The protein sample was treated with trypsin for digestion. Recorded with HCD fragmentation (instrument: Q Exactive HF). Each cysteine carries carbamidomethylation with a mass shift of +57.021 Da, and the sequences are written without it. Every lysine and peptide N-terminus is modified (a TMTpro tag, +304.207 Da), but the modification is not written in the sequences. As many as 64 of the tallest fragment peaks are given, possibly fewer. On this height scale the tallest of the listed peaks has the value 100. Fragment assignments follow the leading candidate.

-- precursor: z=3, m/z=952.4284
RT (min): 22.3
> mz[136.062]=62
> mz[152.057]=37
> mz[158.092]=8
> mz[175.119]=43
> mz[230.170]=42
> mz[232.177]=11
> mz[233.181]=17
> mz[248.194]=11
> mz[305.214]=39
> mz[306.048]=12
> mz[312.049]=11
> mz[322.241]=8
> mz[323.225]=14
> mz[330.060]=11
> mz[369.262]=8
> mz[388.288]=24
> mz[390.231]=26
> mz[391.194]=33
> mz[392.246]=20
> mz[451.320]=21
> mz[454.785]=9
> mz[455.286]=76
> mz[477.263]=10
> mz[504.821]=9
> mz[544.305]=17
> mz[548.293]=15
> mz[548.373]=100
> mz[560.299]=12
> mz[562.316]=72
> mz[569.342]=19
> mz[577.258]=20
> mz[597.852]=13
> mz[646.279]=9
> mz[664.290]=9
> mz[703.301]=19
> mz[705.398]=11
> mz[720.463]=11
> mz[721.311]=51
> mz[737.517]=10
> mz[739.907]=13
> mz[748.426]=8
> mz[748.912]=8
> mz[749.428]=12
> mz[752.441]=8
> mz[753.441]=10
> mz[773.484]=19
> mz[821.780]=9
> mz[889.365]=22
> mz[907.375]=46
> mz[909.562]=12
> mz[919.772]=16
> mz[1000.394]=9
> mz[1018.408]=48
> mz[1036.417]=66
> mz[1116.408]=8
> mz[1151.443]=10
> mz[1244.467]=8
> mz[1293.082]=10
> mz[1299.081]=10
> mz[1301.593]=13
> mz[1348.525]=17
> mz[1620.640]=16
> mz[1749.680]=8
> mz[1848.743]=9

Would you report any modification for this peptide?
Yes, specifically phosphorylation on S9.

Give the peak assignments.
y1 +R: 175.119
y3 +SE: 391.194
y5 +GE: 577.258
y6 +S: 664.290
y7 +G: 721.311
y9 +GE: 907.375
y10 +E: 1036.417
y11 +D: 1151.443
b1 +K: 737.517
b1²⁺: 369.262
b3 +GD: 909.562
b3²⁺: 455.286
b4²⁺ +V: 504.821
b5²⁺ +E: 569.342
b6²⁺ +G: 597.852
b8²⁺ +SQ: 705.398
y1-NH3: 158.092
y6-H2O: 646.279
y7-H2O: 703.301
y9-H2O: 889.365
y10-H2O: 1018.408
y13-H3PO4: 1348.525
y16-H3PO4: 1620.640
y17-H3PO4: 1749.680
y18-H3PO4: 1848.743
b9-H3PO4²⁺: 739.907
prec-H3PO4³⁺: 919.772
tag ion: 305.214

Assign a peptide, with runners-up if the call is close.
KGDVEGSQS(ph)QDEGEGSGESER - 0.90

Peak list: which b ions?
b1, b3, b4, b5, b6 and b8.

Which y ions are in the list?
y1, y3, y5, y6, y7, y9, y10 and y11.

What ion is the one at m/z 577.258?
That peak, m/z 577.258, is y5: the last 5 residues (GESER), charge 1+.